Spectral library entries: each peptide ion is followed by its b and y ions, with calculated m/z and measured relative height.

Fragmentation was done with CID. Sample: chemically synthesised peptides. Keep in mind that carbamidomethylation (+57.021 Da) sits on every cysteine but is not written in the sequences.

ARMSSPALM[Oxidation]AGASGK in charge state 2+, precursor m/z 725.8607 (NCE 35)
291.166/67 = y3
419.225/67 = y5
490.262/67 = y6
533.250/67 = b5
637.297/100 = y7
690.342/33 = y14^2+
701.340/33 = b7
814.424/100 = b8
918.471/67 = y10
961.459/67 = b9
1032.496/33 = b10
1160.555/67 = b12
1247.587/33 = b13

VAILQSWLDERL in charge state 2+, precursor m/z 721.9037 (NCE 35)
284.197/17 = b3
288.203/9 = y2
397.281/14 = b4
417.246/24 = y3
523.767/5 = y8^2+
525.340/21 = b5
532.273/50 = y4
580.309/11 = y9^2+
612.372/8 = b6
636.851/30 = y10^2+
645.357/40 = y5
656.356/100 = b11^2+
672.370/4 = y11^2+
798.451/13 = b7
831.436/37 = y6
911.535/20 = b8
918.468/89 = y7
1026.562/15 = b9
1046.526/50 = y8
1155.604/9 = b10
1159.611/31 = y9
1272.695/6 = y10

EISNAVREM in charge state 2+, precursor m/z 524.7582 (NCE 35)
150.058/2 = y1
243.134/10 = b2
267.639/2 = y4^2+
279.101/11 = y2
330.166/2 = b3
360.179/3 = y6^2+
385.711/4 = b7^2+
403.695/18 = y7^2+
435.202/90 = y3
444.209/2 = b4
450.233/44 = b8^2+
460.237/8 = y8^2+
515.246/100 = b5
534.270/60 = y4
605.308/17 = y5
614.314/11 = b6
719.350/10 = y6
770.416/20 = b7
806.383/35 = y7
899.458/22 = b8

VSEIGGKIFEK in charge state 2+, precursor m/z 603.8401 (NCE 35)
187.108/3 = b2
276.155/3 = y2
316.150/13 = b3
389.727/3 = y7^2+
423.224/14 = y3
429.234/6 = b4
446.269/24 = y8^2+
486.256/2 = b5
510.790/35 = y9^2+
536.308/12 = y4
554.306/83 = y10^2+
664.403/3 = y5
671.372/4 = b7
721.424/20 = y6
778.446/100 = y7
784.456/8 = b8
891.530/36 = y8
931.525/6 = b9
1020.572/13 = y9
1060.567/14 = b10
1107.604/4 = y10

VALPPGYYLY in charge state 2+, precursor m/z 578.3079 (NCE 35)
171.113/3 = b2
182.081/29 = y1
284.197/33 = b3
295.165/6 = y2
381.250/8 = b4
458.229/22 = y3
478.302/8 = b5
535.324/10 = b6
621.292/3 = y4
678.313/3 = y5
698.387/24 = b7
775.366/18 = y6
861.451/19 = b8
872.419/100 = y7
974.535/53 = b9

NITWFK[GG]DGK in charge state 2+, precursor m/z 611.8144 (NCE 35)
204.134/5 = y2
228.134/20 = b2
319.161/9 = y3
329.182/11 = b3
447.727/2 = y6^2+
498.251/23 = y7^2+
515.261/3 = b4
538.762/1 = b8^2+
554.793/30 = y8^2+
561.299/18 = y4
662.330/4 = b5
708.367/38 = y5
894.447/40 = y6
904.468/6 = b6
995.495/100 = y7
1019.495/11 = b7
1076.516/3 = b8

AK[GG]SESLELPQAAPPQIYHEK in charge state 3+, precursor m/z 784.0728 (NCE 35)
314.182/4 = b2
401.214/2 = b3
413.214/2 = y3
430.211/1 = b7^2+
457.740/5 = y7^2+
486.753/1 = b8^2+
506.267/60 = y8^2+
530.257/2 = b4
535.280/1 = b9^2+
541.785/7 = y9^2+
576.278/5 = y4
577.304/4 = y10^2+
599.309/5 = b10^2+
617.289/5 = b5
634.828/15 = b11^2+
641.333/3 = y11^2+
670.346/21 = b12^2+
689.859/64 = y12^2+
718.873/2 = b13^2+
730.373/6 = b6
746.401/19 = y13^2+
767.399/3 = b14^2+
810.923/3 = y14^2+
817.420/2 = y6
831.428/1 = b15^2+
859.416/10 = b7
867.465/4 = y15^2+
887.970/2 = b16^2+
910.981/10 = y16^2+
914.473/12 = y7
969.502/1 = b17^2+
972.500/33 = b8
975.502/9 = y17^2+
1011.526/100 = y8
1019.018/31 = y18^2+
1038.031/3 = b18^2+
1069.552/1 = b9
1082.563/17 = y9
1102.553/1 = b19^2+
1153.600/8 = y10
1197.611/2 = b10
1268.648/3 = b11
1281.659/1 = y11
1339.685/17 = b12
1378.711/5 = y12

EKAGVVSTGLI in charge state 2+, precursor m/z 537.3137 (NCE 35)
243.140/5 = b5^2+
245.186/5 = y2
258.145/5 = b2
403.255/14 = y4
415.224/5 = b9^2+
471.766/91 = b10^2+
472.792/32 = y10^2+
485.272/23 = b5
490.287/100 = y5
584.340/27 = b6
589.356/45 = y6
671.372/14 = b7
688.424/5 = y7
745.445/5 = y8
772.420/9 = b8
816.483/27 = y9
829.441/14 = b9
942.525/50 = b10
944.578/14 = y10

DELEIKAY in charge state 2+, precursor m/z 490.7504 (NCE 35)
182.081/38 = y1
245.077/79 = b2
253.118/26 = y2
312.174/12 = y5^2+
358.161/41 = b3
364.695/1 = b6^2+
368.716/29 = y6^2+
381.213/47 = y3
400.213/19 = b7^2+
433.237/1 = y7^2+
494.297/3 = y4
600.288/39 = b5
623.340/90 = y5
728.383/16 = b6
736.424/100 = y6
799.420/60 = b7

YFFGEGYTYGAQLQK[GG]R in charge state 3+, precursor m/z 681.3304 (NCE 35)
311.139/18 = b2
417.257/2 = y2
458.207/5 = b3
539.294/2 = y8^2+
545.315/5 = y3
589.817/4 = y9^2+
644.271/4 = b5
658.399/4 = y4
671.349/2 = y10^2+
699.860/16 = y11^2+
701.293/2 = b6
764.381/4 = y12^2+
786.458/2 = y5
792.892/28 = y13^2+
857.495/5 = y6
866.426/100 = y14^2+
914.517/2 = y7
939.960/9 = y15^2+